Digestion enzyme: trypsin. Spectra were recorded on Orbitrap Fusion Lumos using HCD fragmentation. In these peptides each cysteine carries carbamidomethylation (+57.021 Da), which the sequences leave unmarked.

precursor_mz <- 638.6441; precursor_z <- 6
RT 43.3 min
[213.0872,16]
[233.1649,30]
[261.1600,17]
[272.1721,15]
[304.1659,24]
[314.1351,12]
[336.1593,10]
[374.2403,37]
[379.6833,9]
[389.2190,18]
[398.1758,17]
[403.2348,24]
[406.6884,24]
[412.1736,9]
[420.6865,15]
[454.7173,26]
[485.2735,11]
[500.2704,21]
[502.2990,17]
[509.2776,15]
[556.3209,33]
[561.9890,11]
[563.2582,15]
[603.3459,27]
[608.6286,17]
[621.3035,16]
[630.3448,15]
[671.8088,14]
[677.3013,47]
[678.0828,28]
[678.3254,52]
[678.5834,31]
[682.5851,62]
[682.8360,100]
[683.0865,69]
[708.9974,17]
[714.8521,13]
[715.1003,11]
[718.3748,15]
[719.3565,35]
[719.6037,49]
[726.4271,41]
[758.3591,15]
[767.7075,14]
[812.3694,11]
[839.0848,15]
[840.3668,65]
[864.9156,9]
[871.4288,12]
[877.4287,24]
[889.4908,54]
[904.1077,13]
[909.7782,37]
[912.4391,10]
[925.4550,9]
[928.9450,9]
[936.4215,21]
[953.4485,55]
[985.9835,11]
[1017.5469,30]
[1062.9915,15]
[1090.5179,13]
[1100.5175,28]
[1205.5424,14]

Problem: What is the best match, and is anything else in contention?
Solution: YRNENYLFPDTIGHHIQSVTVHDGEWDTQGGIK (confidence 0.99)

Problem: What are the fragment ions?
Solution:
| m/z | ion |
|---|---|
| 840.3668 | b6+ |
| 953.4485 | b7+ |
| 677.3013 | b5+ |
| 909.7782 | y25+++ |
| 374.2403 | y4+ |
| 1100.5175 | b8+ |
| 603.3459 | y6+ |
| 877.4287 | y24+++ |
| 936.4215 | b7-NH3+ |
| 502.2990 | y5+ |
| 621.3035 | int PDTIGH |
| 718.3748 | y7+ |
| 839.0848 | y23+++ |
| 420.6865 | b6++ |
| 563.2582 | b4+ |
| 1205.5424 | y11+ |
| 767.7075 | y21+++ |
| 671.8088 | y12++ |
| 1090.5179 | y10+ |
| 314.1351 | int PDT |
| 812.3694 | a6+ |
| 485.2735 | y5-NH3+ |
| 985.9835 | b16++ |
| 412.1736 | b6-NH3++ |
| 928.9450 | y17++ |
| 864.9156 | y16++ |
| 925.4550 | a7+ |

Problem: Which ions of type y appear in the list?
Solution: y4, y5, y6, y7, y10, y11, y12, y16, y17, y21, y23, y24 and y25.

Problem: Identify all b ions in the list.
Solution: b4, b5, b6, b7, b8 and b16.